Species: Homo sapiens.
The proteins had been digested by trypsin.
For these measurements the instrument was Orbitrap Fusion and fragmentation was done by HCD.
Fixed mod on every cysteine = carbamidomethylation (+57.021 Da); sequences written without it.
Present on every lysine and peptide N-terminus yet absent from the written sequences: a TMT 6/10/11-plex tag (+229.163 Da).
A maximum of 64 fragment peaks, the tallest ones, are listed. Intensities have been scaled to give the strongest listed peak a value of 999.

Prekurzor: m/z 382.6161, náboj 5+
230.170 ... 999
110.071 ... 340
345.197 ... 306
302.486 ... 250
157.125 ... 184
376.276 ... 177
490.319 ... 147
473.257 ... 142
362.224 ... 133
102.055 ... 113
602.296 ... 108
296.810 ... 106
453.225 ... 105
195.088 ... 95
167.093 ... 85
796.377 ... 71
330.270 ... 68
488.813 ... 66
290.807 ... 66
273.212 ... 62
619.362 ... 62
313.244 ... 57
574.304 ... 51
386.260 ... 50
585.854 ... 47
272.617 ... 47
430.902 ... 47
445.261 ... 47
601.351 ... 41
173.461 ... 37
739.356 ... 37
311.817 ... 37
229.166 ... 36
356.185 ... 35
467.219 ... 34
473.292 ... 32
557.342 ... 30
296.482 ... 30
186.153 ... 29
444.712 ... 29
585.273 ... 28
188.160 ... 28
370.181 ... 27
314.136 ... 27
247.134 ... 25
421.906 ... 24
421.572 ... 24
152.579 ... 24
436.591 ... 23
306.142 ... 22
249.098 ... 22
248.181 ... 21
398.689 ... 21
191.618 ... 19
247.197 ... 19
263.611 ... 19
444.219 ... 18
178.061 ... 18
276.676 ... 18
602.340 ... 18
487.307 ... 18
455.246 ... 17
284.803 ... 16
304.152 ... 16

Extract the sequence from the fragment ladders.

The precursor m/z of 382.6161 at charge 5+ translates to a neutral mass of 1908.044 Da.

y series read C-terminus first; origin at water plus a proton (19.018):
y1 376.276: +357.258 = K(+229.16)
y2 490.319: +114.043 = N
y3 619.362: +129.043 = E
Last y ion to whole peptide (MH+): 1289.69 = residues left unassigned

Stepping through the b ions from the N-terminus, beginning from a proton (1.007):
b1 345.197: +344.190 = D with the terminal +229.16
b2 473.257: +128.060 = Q
b3 602.296: +129.039 = E
b4 739.356: +137.060 = H
b5 796.377: +57.021 = G

Joining the ladders at b 796.377 and y 619.362: 494.32 = a gap consistent with H + K(+229.16)

Reading, N- to C-terminus: DQEHG{494.32}ENK (unresolved stretches are given as masses).

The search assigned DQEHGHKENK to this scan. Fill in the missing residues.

494.32 Da is HK(tmt), whose residues add up to 494.317.
Whole peptide: calculated 1908.042 Da, measured 1908.044.

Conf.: secure
Annotation: {"imm. E": 102.055, "imm. H": 110.071, "tag ion": 230.170, "b6 3+": 311.817, "b1": 345.197, "b4 2+": 370.181, "y1": 376.276, "b5 2+": 398.689, "b7 3+": 430.902, "y7 3+": 436.591, "a2": 445.261, "b2-H2O": 455.246, "b6 2+": 467.219, "b2": 473.257, "y2-NH3": 473.292, "y4 2+": 488.813, "y2": 490.319, "y5 2+": 557.342, "a3": 574.304, "b3-NH3": 585.273, "y6 2+": 585.854, "y3-H2O": 601.351, "b3": 602.296, "y3-NH3": 602.340, "y3": 619.362, "b4": 739.356, "b5": 796.377}